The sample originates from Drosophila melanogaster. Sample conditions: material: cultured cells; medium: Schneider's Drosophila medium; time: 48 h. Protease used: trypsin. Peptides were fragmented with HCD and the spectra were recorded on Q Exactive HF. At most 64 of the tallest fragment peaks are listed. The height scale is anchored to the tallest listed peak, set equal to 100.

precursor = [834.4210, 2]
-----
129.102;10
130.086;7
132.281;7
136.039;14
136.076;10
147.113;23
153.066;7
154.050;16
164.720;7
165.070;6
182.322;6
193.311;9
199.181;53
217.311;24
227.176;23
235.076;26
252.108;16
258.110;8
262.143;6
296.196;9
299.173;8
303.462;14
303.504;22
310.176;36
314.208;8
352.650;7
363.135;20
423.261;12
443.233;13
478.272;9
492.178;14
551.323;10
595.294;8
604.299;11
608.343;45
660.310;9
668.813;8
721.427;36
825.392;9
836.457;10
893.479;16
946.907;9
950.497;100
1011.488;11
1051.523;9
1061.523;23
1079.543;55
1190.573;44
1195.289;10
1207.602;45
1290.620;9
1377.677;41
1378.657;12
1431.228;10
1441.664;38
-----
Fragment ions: 147.113 [y(1)], 310.176 [y(2)], 423.261 [y(3)], 551.323 [y(4)], 608.343 [y(5)], 721.427 [y(6)], 836.457 [y(7)], 893.479 [y(8)], 950.497 [y(9)], 1079.543 [y(10)], 1207.602 [y(11)], 604.299 [y(11)^2], 1441.664 [y(13)], 227.176 [b(2)], 314.208 [b(3)], 129.102 [y(1)-18], 130.086 [y(1)-17], 1061.523 [y(10)-18], 1190.573 [y(11)-17], 595.294 [y(11)-18^2], 668.813 [y(12)-18^2], 1377.677 [y(13)-64], 296.196 [b(3)-18], 443.233 [b(4)-18], 199.181 [a(2)], 235.076 [int(SM[Oxidation])], 258.110 [int(QQ[Deamidated])], 299.173 [int(LGQ)], 363.135 [int(SM[Oxidation]Q)], 492.178 [int(SM[Oxidation]QQ[Deamidated])], 136.076 [immonium Y]
Candidates, best first:
1) IISM[Oxidation]QQ[Deamidated]GGDLGQIYK: almost certain, 99%
Elemental formula: C72H118N18O25S | Calculated mass: 1666.8236 Da | Mass error: +2.3 ppm | Bonds covered: 13 of 14 | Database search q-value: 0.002 | Protein's organism: Drosophila melanogaster | Observed mass: 1666.827 Da | Stretches of unproven order: none